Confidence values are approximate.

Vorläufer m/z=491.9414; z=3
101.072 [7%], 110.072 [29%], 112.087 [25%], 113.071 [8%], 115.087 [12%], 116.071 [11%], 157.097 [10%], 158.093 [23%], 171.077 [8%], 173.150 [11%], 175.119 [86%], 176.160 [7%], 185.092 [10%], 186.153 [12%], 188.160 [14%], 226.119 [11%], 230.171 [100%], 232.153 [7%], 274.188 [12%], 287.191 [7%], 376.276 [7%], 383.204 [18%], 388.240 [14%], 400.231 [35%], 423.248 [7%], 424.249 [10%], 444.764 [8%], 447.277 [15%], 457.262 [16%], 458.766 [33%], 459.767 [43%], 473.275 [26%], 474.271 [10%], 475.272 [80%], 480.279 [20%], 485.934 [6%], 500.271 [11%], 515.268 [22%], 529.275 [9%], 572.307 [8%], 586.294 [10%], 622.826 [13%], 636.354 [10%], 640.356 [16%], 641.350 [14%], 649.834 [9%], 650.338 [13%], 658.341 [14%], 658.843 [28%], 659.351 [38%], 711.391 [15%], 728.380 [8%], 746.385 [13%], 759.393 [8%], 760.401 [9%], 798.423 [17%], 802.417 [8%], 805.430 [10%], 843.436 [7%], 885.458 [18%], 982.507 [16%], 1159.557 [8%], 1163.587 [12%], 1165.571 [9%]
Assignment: [TMT6plex]-GTSPSSATRPQR 99%
Mods: a TMT 6/10/11-plex tag on the N-terminus
Formula: C57[13C]4H105N20[15N]O21
Calculated monoisotopic mass: 1472.7898 Da
Backbone bonds with an ion: 7 of 11
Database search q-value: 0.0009
From protein: Nuclear pore complex protein Nup93 (Nup93, Q8BJ71)
Organism: Mus musculus
Observed mass: 1472.802 Da
Residues whose order the peaks leave open: P4-S5, A7-R9, P10-Q11
Peaks accounted for: 101.072 = imm. Q | 112.087 = imm. R-NH3 | 157.097 = int SP-CO | 158.093 = y1-NH3 | 175.119 = y1 | 185.092 = int SP | 226.119 = int PQ | 230.171 = cleaved tag | 287.191 = b1 | 383.204 = y3-NH3 | 388.240 = b2 | 400.231 = y3 | 447.277 = a3 | 457.262 = b3-H2O | 475.272 = b3 | 485.934 = p-H2O(3+) | 500.271 = y9(2+) | 529.275 = b9-NH3(2+) | 640.356 = y5-NH3 | 641.350 = b5-H2O | 659.351 = b5 | 711.391 = y6-NH3 | 728.380 = b6-H2O | 746.385 = b6 | 798.423 = y7-NH3 | 885.458 = y8-NH3 | 982.507 = y9-NH3

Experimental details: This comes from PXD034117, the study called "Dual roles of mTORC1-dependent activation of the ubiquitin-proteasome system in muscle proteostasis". The biological material was derived from Mus musculus. The sample: material: skeletal muscle. The protein sample was treated with trypsin for digestion. What were the spectra measured on? Q Exactive HF.